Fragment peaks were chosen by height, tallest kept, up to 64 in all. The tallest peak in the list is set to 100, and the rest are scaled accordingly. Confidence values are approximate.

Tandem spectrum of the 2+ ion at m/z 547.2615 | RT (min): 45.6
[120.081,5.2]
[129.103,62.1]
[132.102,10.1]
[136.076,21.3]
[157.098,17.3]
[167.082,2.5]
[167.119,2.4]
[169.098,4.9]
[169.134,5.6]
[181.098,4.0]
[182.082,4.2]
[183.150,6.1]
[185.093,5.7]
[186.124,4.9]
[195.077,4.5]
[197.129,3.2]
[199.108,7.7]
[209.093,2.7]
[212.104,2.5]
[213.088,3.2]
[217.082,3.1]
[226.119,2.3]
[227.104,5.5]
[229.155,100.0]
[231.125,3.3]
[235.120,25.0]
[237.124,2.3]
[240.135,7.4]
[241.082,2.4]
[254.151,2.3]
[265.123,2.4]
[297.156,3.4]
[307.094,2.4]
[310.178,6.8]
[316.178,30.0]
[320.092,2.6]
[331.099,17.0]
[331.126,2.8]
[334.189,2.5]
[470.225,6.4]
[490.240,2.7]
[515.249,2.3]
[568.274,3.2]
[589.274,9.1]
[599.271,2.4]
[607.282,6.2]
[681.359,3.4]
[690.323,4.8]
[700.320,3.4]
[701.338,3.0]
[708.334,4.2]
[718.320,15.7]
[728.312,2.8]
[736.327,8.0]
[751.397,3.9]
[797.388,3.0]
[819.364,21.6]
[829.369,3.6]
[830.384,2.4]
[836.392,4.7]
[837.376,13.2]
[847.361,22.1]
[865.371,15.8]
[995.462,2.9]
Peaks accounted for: 129.103 VG-CO internal; 132.102 y1; 157.098 VG internal; 169.134 PV-CO internal; 197.129 PV internal; 199.108 EP-CO internal; 209.093 EP-H2O internal; 217.082 TD internal; 227.104 EP internal; 229.155 y2; 235.120 b2; 254.151 PVG internal; 316.178 b3-H2O; 334.189 b3; 470.225 PVGTD internal; 589.274 b6-H2O; 599.271 PVGTDE internal; 607.282 b6; 708.334 a7; 718.320 b7-H2O; 736.327 b7; 837.376 a8; 847.361 b8-H2O; 865.371 b8
Match: HPVGTDEEPL
Estimated probability: 0.99
Lower-ranked matches: none in contention
Mods: none | Chemical formula: C47H72N12O18 | Precursor mass error: -0.3 ppm | Intensity explained: 66% | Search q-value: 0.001 | Species: Homo sapiens | Precursor neutral mass: 1092.508 Da

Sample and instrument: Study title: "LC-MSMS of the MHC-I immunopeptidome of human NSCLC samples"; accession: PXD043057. The sample is from Homo sapiens. The sample: material: lung tumor tissue; clinical group: non-small cell lung carcinoma; extract: MHC class I immunoprecipitation (W6/32), eluted peptides. No digest: the peptides were measured without adding a protease. MS instrument: orbitrap.